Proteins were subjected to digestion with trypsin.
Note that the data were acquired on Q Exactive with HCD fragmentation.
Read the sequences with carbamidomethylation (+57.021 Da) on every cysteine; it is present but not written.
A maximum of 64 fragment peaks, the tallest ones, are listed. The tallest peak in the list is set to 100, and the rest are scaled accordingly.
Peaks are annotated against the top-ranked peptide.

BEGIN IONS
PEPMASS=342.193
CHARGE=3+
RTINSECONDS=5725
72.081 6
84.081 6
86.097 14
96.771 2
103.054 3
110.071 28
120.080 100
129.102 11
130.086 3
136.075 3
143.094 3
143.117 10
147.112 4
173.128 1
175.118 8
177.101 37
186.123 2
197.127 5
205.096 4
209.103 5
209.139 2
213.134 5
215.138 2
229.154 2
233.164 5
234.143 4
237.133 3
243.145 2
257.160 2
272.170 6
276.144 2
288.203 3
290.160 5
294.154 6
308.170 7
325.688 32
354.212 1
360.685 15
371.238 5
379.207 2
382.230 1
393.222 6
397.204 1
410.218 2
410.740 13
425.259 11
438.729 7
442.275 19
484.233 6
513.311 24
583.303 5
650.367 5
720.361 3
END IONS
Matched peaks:
- 175.118: y1
- 371.238: y3
- 186.123: y3^2
- 442.275: y4
- 513.311: y5
- 257.160: y5^2
- 650.367: y6
- 325.688: y6^2
- 382.230: y7^2
- 410.740: y8^2
- 205.096: b2
- 354.212: y3-NH3
- 177.101: a2
- 197.127: int. PV
- 209.103: int. HA
- 308.170: int. GIH
- 379.207: int. GIHA
- 393.222: int. IHAA
- 72.081: Imm-V
- 86.097: Imm-L/I
- 110.071: Imm-H
- 120.080: Imm-F
Candidates, best first:
1) GFGIHAAPVR | very strong, 99%
Mods: none
Calculated monoisotopic mass: 1023.5614 Da
Matched intensity: 69%
Cleavages seen: 7 of 9
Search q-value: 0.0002
Stretches of unproven order: G1-F2, P8-V9